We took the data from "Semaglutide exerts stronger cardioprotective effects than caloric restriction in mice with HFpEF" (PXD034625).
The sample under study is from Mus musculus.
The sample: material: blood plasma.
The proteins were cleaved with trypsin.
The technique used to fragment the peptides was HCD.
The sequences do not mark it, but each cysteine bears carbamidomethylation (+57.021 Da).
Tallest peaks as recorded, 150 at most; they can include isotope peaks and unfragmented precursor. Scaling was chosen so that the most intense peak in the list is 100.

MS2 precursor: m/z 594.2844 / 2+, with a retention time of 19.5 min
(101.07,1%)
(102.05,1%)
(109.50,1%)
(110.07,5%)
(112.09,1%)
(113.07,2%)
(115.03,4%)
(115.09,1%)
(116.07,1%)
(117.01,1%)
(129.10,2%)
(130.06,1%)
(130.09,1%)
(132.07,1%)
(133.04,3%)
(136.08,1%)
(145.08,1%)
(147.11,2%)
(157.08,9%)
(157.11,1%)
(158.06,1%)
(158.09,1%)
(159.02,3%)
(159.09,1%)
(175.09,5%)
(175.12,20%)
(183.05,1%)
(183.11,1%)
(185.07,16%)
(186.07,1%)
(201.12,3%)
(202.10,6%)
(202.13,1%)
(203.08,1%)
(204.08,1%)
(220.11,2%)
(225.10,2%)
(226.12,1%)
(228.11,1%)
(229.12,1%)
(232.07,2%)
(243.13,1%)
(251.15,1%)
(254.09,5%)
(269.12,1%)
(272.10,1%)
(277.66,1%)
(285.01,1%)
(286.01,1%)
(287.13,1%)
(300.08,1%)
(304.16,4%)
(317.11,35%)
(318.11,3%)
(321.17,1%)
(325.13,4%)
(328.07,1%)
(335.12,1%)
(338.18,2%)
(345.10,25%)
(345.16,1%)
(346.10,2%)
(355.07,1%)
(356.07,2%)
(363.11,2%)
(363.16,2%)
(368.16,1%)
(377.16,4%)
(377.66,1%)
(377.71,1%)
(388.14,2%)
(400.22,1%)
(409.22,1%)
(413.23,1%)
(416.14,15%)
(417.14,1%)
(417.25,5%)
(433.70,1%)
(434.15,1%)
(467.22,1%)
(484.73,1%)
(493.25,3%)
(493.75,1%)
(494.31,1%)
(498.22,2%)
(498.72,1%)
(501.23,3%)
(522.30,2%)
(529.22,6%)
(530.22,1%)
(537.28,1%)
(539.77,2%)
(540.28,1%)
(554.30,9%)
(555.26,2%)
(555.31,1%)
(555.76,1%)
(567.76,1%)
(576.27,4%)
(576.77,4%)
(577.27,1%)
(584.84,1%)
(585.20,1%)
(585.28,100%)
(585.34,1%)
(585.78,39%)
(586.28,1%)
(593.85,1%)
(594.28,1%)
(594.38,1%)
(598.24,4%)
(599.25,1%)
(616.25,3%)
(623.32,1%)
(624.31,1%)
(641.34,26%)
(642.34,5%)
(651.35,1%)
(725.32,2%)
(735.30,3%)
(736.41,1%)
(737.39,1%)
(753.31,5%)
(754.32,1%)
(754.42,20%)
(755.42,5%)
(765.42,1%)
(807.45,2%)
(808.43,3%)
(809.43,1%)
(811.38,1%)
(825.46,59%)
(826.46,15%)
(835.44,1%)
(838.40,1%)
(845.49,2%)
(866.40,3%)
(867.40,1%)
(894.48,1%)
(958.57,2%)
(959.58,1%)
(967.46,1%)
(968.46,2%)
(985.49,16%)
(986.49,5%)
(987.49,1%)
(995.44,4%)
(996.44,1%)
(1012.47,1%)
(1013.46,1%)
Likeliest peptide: W[+15.9949]CALSHLER [fairly high, 90%]
Modified residues: oxidation on W1
Calculated mass: 1186.5553 Da
Precursor error: -0.9 ppm
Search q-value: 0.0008
Order not shown by the fragments: none
Matched peaks:
| m/z | ion |
|---|---|
| 175.12 | y1 |
| 304.16 | y2 |
| 417.25 | y3 |
| 554.30 | y4 |
| 277.66 | y4++ |
| 641.34 | y5 |
| 321.17 | y5++ |
| 754.42 | y6 |
| 377.71 | y6++ |
| 825.46 | y7 |
| 413.23 | y7++ |
| 985.49 | y8 |
| 493.25 | y8++ |
| 363.11 | b2 |
| 434.15 | b3 |
| 1013.46 | b8 |
| 157.11 | y1-H2O |
| 158.09 | y1-NH3 |
| 287.13 | y2-NH3 |
| 400.22 | y3-NH3 |
| 537.28 | y4-NH3 |
| 623.32 | y5-H2O |
| 624.31 | y5-NH3 |
| 736.41 | y6-H2O |
| 737.39 | y6-NH3 |
| 807.45 | y7-H2O |
| 808.43 | y7-NH3 |
| 968.46 | y8-NH3 |
| 484.73 | y8-NH3++ |
| 345.10 | b2-H2O |
| 416.14 | b3-H2O |
| 529.22 | b4-H2O |
| 616.25 | b5-H2O |
| 753.31 | b6-H2O |
| 377.16 | b6-H2O++ |
| 866.40 | b7-H2O |
| 433.70 | b7-H2O++ |
| 995.44 | b8-H2O |
| 498.22 | b8-H2O++ |
| 175.09 | a1 |
| 335.12 | a2 |
| 585.28 | precursor-H2O++ |
| 594.28 | precursor++ |
| 183.11 | internal LS-H2O |
| 201.12 | internal LS |
| 204.08 | internal CA-CO |
| 225.10 | internal SH |
| 232.07 | internal CA |
| 243.13 | internal LE |
| 251.15 | internal HL |
| 338.18 | internal LSH |
| 345.16 | internal CAL |
| 409.22 | internal ALSH |
| 467.22 | internal SHLE |
| 102.05 | E immonium |
| 110.07 | H immonium |
| 112.09 | R-NH3 immonium |
| 133.04 | C(cam) immonium |
| 159.09 | W immonium |
| 202.13 | internal LS M+1 |
| 346.10 | b2-H2O M+1 |
| 377.66 | b6-H2O++ M+1 |
| 417.14 | b3-H2O M+1 |
| 493.75 | y8++ M+1 |
| 498.72 | b8-H2O++ M+1 |
| 530.22 | b4-H2O M+1 |
| 555.31 | y4 M+1 |
| 585.78 | precursor-H2O++ M+1 |
| 586.28 | precursor-H2O++ M+2 |
| 642.34 | y5 M+1 |
| 754.32 | b6-H2O M+1 |
| 755.42 | y6 M+1 |
| 809.43 | y7-NH3 M+1 |
| 826.46 | y7 M+1 |
| 867.40 | b7-H2O M+1 |
| 986.49 | y8 M+1 |
| 987.49 | y8 M+2 |
| 996.44 | b8-H2O M+1 |